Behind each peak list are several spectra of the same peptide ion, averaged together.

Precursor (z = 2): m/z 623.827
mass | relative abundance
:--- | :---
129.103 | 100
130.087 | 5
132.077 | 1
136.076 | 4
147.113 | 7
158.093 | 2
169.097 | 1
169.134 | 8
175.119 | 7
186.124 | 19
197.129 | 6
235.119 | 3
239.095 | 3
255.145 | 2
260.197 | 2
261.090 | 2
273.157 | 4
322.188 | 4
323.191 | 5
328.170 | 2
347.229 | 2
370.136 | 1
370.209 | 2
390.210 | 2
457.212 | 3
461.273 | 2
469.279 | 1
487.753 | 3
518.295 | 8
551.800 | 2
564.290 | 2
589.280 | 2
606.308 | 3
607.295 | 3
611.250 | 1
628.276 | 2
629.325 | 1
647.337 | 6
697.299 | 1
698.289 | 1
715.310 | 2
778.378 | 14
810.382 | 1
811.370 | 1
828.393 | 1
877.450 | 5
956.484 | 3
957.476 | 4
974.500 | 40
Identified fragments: 147.113 y1 +K; 260.197 y2 +L; 347.229 y3 +S; 461.273 y4 +N; 518.295 y5 +G; 647.337 y6 +E; 778.378 y7 +M; 877.450 y8 +V; 974.500 y9 +P; 487.753 y9++; 551.800 y10++ +K; 273.157 b3 +SGK; 370.209 b4 +P; 469.279 b5 +V; 129.103 y1-H2O; 130.087 y1-NH3; 629.325 y6-H2O; 956.484 y9-H2O; 957.476 y9-NH3; 255.145 b3-H2O; 328.170 PVM internal; 457.212 PVME internal; 628.276 PVMEGN internal
Ranking: {"SGKPVMEGNSLK": "99%"}
Molecular formula: C52H91N15O18S
Theoretical neutral mass: 1245.6387 Da
Intensity explained: 72%

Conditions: The biological source of the sample is Escherichia coli. Precursor fragmentation: HCD.